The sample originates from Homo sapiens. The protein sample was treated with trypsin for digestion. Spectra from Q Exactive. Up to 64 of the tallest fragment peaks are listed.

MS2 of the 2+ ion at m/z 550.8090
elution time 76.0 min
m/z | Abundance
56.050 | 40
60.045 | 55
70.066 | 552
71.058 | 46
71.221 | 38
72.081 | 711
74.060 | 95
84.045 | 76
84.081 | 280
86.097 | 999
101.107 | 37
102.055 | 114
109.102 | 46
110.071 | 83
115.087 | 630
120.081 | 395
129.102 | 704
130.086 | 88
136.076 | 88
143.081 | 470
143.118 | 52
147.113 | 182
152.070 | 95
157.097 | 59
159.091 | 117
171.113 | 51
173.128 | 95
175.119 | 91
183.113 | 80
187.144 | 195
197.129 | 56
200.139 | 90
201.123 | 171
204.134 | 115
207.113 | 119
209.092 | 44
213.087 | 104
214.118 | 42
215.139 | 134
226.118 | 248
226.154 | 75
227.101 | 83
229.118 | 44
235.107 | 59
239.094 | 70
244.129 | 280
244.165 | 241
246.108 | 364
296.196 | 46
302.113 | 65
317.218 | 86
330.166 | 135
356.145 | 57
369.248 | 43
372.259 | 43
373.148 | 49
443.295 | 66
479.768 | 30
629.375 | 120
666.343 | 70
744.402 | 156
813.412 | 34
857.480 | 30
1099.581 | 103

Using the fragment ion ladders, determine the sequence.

Precursor at m/z 550.8090 and 2+, hence neutral mass 1099.603 Da.

y ions read from the C-terminal end; the starting point is water plus a proton (19.018):
y1 147.113: +128.095 = K
y2 244.165: +97.052 = P
y3 372.259: +128.094 = K
y4 443.295: +71.036 = A
y5 629.375: +186.080 = W
y6 744.402: +115.027 = D
y7 857.480: +113.078 = L/I
Gap from the last y ion to MH+: 243.13 = a gap that fits D + K, or R + S (order open)

b series, read from the N-terminus, starting from a proton (1.007):
b? 143.081: +142.074 = tentatively A + A
b? 244.129: +101.048 = T

What the steps support is <142.074>TLDWAKPK; they leave the rest open. L = Leu or Ile.

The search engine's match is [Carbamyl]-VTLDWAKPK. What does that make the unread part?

142.074 = [Carbamyl]-V (calculated 142.074)
Total: 1099.603 Da calculated, 1099.603 Da from the precursor.

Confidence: strong
Assigned peaks: imm P (70.066), imm V (72.081), imm T (74.060), imm K-NH3 (84.081), imm L/I (86.097), imm K (101.107), a1 (115.087), y1-H2O (129.102), y1-NH3 (130.086), b1 (143.081), y1 (147.113), imm W (159.091), internal TL-CO (187.144), internal TL-H2O (197.129), internal AK (200.139), internal LD-CO (201.123), internal TL (215.139), b2-H2O (226.118), y2-H2O (226.154), internal LD (229.118), b2 (244.129), y2 (244.165), internal DW (302.113), internal TLD (330.166), y3 (372.259), internal DWA (373.148), y4 (443.295), y8++ (479.768), y5 (629.375), y6 (744.402), y7 (857.480)